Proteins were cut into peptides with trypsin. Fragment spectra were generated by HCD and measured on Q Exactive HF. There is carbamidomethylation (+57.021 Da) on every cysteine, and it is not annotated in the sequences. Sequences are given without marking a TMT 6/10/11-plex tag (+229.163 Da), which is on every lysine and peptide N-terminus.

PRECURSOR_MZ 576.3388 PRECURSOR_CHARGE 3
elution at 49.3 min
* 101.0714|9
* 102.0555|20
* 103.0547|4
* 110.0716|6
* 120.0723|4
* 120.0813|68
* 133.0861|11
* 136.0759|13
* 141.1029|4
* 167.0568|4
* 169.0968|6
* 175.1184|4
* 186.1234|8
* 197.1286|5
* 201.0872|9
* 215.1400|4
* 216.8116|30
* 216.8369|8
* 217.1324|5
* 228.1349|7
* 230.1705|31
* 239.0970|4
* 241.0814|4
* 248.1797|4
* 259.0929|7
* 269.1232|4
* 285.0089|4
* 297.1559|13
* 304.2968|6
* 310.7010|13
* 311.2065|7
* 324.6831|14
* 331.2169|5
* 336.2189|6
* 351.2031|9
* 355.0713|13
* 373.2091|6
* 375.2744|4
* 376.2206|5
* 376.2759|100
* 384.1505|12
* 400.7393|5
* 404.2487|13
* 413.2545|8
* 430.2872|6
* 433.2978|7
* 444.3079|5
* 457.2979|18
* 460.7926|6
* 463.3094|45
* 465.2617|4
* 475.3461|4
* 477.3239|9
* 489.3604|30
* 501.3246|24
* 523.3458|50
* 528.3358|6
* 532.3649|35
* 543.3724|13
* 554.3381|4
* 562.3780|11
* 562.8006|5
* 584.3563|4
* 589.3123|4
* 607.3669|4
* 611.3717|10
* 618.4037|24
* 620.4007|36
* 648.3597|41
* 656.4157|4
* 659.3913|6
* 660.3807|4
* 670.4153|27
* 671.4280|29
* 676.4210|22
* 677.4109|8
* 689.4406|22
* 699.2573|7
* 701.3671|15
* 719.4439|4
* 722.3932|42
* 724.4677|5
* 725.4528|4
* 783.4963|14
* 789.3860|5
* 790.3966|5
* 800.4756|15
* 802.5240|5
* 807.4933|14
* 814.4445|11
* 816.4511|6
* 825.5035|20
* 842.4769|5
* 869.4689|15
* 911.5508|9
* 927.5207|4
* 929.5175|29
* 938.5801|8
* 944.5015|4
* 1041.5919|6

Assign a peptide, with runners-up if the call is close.
* SALM[Oxidation]PAQLFFK | 99%

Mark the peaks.
376.2759,y1
523.3458,y2
670.4153,y3
783.4963,y4
911.5508,y5
501.3246,b3
648.3597,b4
816.4511,b6
944.5015,b7
297.1559,PAQ internal
101.0714,immonium Q
120.0813,immonium F
230.1705,whole tag
Probable co-eluting peptide: NIPGITLLNVSK (3+), giving b2 457.2979, y2 463.3094, y3 562.3780, b4 611.3717, y4 676.4210, b6 825.5035